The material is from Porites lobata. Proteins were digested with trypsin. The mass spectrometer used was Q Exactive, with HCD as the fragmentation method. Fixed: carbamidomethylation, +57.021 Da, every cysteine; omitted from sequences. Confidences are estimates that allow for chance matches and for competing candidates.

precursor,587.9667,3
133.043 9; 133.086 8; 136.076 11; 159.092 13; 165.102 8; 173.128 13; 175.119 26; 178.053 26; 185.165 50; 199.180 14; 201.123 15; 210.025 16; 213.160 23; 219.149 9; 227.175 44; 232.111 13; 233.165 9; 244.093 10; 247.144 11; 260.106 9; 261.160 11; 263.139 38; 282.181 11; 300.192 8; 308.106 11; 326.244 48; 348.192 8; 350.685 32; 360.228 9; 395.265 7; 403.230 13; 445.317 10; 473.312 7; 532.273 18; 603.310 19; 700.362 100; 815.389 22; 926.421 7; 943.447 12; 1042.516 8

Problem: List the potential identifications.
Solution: VISLFCVQDPAELDR - confident, 99%

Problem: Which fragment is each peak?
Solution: [(133.043, "imm(C(cam))"), (173.128, "internal-IS-CO"), (175.119, "y1"), (185.165, "a2"), (201.123, "internal-IS"), (213.160, "b2"), (232.111, "internal-CV-CO"), (233.165, "internal-LF-CO"), (244.093, "internal-QD"), (260.106, "internal-CV"), (261.160, "internal-LF"), (282.181, "b3-H2O"), (300.192, "b3"), (308.106, "internal-FC"), (348.192, "internal-SLF"), (350.685, "y6(2+)"), (395.265, "b4-H2O"), (403.230, "y3"), (532.273, "y4"), (603.310, "y5"), (700.362, "y6"), (815.389, "y7"), (926.421, "y8-NH3"), (943.447, "y8"), (1042.516, "y9")]